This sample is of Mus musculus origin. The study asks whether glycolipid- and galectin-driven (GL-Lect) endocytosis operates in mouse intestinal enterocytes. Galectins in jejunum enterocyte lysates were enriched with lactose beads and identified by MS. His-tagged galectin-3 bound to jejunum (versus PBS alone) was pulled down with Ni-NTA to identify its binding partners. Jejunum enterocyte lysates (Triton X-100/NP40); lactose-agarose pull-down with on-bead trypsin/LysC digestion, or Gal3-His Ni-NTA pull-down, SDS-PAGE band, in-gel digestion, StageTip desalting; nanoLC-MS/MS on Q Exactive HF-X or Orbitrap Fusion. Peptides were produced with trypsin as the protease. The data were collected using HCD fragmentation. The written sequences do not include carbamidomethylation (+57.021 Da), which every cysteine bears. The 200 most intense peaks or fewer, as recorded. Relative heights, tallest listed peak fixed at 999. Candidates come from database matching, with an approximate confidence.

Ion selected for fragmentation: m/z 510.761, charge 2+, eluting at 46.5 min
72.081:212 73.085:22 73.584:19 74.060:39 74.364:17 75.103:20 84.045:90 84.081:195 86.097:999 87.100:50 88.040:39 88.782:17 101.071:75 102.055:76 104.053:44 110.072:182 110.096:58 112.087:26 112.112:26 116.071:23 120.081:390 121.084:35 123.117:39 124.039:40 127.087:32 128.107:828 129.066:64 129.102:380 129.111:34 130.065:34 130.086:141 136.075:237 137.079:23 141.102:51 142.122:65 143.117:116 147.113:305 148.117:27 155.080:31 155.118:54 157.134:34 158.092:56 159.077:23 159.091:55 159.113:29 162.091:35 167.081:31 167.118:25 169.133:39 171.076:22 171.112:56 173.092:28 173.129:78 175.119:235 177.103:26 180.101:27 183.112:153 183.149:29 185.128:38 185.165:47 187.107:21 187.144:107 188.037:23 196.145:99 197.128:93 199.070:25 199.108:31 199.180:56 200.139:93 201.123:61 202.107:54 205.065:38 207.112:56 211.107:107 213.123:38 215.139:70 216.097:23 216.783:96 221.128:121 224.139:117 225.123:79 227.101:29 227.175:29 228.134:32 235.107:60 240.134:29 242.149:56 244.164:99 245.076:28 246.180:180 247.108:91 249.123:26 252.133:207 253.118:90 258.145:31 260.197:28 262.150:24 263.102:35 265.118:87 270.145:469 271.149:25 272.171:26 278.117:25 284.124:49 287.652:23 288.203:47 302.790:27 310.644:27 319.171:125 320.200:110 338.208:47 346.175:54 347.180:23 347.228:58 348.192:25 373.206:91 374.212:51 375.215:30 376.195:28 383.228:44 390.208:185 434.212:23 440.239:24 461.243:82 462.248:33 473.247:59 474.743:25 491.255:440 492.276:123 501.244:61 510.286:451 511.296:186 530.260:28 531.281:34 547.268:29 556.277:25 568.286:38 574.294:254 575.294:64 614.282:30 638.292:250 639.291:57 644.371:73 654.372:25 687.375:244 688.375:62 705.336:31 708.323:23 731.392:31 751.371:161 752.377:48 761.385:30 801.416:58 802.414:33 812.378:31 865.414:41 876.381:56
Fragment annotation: {"74.060": "imm T", "86.097": "imm L/I", "87.100": "imm L/I+i", "104.053": "imm M", "112.087": "imm R-NH3", "128.107": "a_1", "129.111": "a_1+i", "158.092": "y_1-NH3", "175.119": "y_1", "216.097": "int. AGS", "242.149": "a_2", "252.133": "b_2-H2O", "253.118": "b_2-NH3", "262.150": "y_2", "270.145": "b_2", "271.149": "b_2+i", "310.644": "y_6-H2O^2", "319.171": "y_3", "376.195": "y_7^2", "383.228": "b_3", "390.208": "y_4", "473.247": "y_5-H2O", "491.255": "y_5", "530.260": "b_4", "574.294": "y_6-CH4SO", "575.294": "y_6-CH4SO+i", "614.282": "b_5-NH3", "638.292": "y_6", "639.291": "y_6+i", "687.375": "y_7-CH4SO", "688.375": "y_7-CH4SO+i", "751.371": "y_7", "752.377": "y_7+i", "801.416": "y_8-CH4SO", "802.414": "y_8-CH4SO+i", "865.414": "y_8"}
Possible peptides:
#1 [Acetyl]-LNIM[Oxidation]TAGSR	high
PTMs: acetylation on the N-terminus and oxidation on M4
Intensity explained: 40%
Bonds covered: 8 of 8
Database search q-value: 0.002
Protein's organism: Mus musculus
Measured neutral mass: 1019.507 Da